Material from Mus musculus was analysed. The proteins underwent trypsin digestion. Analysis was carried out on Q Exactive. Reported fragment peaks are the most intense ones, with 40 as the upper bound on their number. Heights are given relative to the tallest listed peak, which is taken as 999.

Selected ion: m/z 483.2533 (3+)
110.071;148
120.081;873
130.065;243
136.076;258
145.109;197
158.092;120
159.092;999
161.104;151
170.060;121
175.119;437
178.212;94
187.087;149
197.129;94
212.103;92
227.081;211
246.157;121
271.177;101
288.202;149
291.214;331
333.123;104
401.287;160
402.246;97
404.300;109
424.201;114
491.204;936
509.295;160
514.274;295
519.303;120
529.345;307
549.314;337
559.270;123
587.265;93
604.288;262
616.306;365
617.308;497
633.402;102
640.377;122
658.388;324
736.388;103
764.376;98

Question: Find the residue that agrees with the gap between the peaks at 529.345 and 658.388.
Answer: The interval measures 129.043 and matches glutamate (E), residue mass 129.043.

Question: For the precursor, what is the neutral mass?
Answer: 1446.738 Da, i.e. (m/z − 1.00728) × 3.

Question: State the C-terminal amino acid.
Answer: Arginine (R).

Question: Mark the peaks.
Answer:
159.092: imm W
491.204: b3+
175.119: y1+
658.388: y5+
529.345: y4+
604.288: b4+
145.109: cleaved tag
401.287: y3+
288.202: y2+
640.377: y5-H2O+
158.092: y1-NH3+
271.177: y2-NH3+

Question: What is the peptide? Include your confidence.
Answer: [iTRAQ4plex]-AC[Carbamidomethyl]DLWEQILR, probability 0.99

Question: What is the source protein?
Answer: Tetratricopeptide repeat protein 38 (Ttc38, A3KMP2), residues 123 to 132.

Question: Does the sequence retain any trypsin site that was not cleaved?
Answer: No, none.

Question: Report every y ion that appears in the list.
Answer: y1, y2, y3, y4 and y5.

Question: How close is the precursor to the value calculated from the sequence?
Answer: A theoretical m/z of 483.2543 puts the error at -2.1 ppm.